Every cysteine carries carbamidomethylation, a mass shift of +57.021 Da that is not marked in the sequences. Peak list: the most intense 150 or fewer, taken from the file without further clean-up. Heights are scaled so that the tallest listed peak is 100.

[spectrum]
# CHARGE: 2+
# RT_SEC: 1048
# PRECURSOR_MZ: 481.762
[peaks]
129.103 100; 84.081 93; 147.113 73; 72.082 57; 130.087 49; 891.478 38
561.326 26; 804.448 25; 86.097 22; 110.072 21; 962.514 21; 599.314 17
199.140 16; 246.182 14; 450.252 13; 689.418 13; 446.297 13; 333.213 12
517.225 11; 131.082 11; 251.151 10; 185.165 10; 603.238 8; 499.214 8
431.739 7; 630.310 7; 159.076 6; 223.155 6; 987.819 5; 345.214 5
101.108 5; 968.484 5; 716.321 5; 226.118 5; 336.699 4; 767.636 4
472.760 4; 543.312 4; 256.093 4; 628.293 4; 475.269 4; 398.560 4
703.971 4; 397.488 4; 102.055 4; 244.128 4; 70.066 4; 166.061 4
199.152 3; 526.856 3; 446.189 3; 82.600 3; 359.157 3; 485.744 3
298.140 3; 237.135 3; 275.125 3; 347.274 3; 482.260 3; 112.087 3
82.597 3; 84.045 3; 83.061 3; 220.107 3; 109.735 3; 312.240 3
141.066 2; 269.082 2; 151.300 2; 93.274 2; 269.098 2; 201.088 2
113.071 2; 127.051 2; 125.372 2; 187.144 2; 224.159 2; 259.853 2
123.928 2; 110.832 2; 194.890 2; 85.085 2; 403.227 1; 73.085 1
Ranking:
1. ASDKDLSVK (prob. 0.99)
Molecular formula: C40H71N11O16; Measured neutral mass: 961.509 Da; Stretches of unproven order: none
Ions assigned:
immonium V 72.082
immonium V M+1 73.085
immonium K-NH3 84.081
immonium K-NH3 M+1 85.085
immonium L/I 86.097
immonium K 101.108
y1-H2O 129.103
y1-NH3 130.087
a2 131.082
b2-H2O 141.066
y1 147.113
b2 159.076
DK internal 244.128
y2 246.182
b3-H2O 256.093
y3 333.213
y6-NH3^2 336.699
y6^2 345.214
DKD internal 359.157
SDKD internal 446.189
y4 446.297
p-H2O^2 472.760
b5-H2O 499.214
b5 517.225
y5-H2O 543.312
y5 561.326
b6 630.310
y6 689.418
y7 804.448
y8 891.478
p 962.514

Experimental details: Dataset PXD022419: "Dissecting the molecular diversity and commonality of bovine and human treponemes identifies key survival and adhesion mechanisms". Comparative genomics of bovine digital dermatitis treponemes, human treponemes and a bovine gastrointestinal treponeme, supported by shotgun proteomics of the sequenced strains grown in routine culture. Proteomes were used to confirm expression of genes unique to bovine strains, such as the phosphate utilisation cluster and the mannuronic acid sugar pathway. Experimental condition: organism: Treponema phagedenis; material: cell pellet. The protease here was trypsin. Analysis was carried out on Q Exactive.